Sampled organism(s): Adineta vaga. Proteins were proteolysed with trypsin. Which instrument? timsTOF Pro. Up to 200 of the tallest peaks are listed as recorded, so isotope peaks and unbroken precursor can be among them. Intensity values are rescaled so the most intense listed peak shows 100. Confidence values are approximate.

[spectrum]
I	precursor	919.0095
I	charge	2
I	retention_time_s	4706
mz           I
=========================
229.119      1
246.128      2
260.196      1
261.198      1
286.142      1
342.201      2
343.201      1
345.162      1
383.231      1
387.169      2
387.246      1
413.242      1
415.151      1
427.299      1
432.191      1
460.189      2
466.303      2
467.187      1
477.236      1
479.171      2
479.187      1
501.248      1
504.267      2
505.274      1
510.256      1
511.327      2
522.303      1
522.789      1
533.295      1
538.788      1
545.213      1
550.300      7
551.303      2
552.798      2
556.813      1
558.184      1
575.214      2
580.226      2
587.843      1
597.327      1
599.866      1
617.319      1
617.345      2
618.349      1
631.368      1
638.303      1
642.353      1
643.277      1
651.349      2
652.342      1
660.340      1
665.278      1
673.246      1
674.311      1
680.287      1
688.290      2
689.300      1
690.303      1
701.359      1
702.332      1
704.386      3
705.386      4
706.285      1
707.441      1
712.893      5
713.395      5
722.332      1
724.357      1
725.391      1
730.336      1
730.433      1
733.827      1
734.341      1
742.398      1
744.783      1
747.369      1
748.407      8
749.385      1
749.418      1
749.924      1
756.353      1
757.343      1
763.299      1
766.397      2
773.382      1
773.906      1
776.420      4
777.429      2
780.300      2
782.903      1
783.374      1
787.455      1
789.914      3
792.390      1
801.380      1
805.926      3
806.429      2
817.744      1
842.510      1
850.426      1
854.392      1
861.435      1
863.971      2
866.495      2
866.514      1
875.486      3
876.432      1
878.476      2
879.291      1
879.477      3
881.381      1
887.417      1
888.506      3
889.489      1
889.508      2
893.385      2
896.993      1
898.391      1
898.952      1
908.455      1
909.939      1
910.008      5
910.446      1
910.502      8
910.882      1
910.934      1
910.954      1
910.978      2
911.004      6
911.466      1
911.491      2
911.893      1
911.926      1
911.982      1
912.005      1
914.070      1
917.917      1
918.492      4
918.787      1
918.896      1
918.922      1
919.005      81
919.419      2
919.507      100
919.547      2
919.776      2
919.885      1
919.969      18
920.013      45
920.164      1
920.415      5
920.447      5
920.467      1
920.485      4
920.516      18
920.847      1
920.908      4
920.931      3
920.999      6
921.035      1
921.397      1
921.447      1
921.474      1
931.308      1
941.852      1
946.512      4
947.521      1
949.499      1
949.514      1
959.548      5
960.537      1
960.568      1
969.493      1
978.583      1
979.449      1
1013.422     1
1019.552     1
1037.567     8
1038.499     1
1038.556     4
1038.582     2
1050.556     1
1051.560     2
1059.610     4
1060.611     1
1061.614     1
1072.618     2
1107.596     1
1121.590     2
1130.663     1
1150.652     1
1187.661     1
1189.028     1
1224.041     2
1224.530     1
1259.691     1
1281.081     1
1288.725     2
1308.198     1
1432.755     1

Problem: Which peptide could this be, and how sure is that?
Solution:
- LLDAHTNIATAVLDEIK (prob. 99%)

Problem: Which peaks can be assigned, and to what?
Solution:
260.20 y2 +IK
504.27 y4 +DE
617.35 y5 +L
787.46 y7 +AV
888.51 y8 +T
959.55 y9 +A
1072.62 y10 +I
712.89 y13²⁺ +HTN
748.41 y14²⁺ +A
805.93 y15²⁺ +D
342.20 b3 +LLD
413.24 b4 +A
550.30 b5 +H
651.35 b6 +T
878.48 b8 +NI
949.50 b9 +A
1050.56 b10 +T
1121.59 b11 +A
704.39 y13-NH3²⁺
747.37 b7-H2O
861.44 b8-NH3
552.80 b11-NH3²⁺
522.30 a5
910.01 precursor-H2O²⁺
910.50 precursor-NH3²⁺
919.01 precursor²⁺
343.20 ATAV internal
505.27 y4 isotope
551.30 b5 isotope
618.35 y5 isotope
713.40 y13²⁺ isotope
806.43 y15²⁺ isotope
889.51 y8 isotope
919.51 precursor²⁺ isotope
Likely interfering peptide: FDDTTQALAAVTATVEGK, charge 2, m/z 919.46; its peaks: y5 533.30, b5 580.23, y9 875.49, y11 1059.61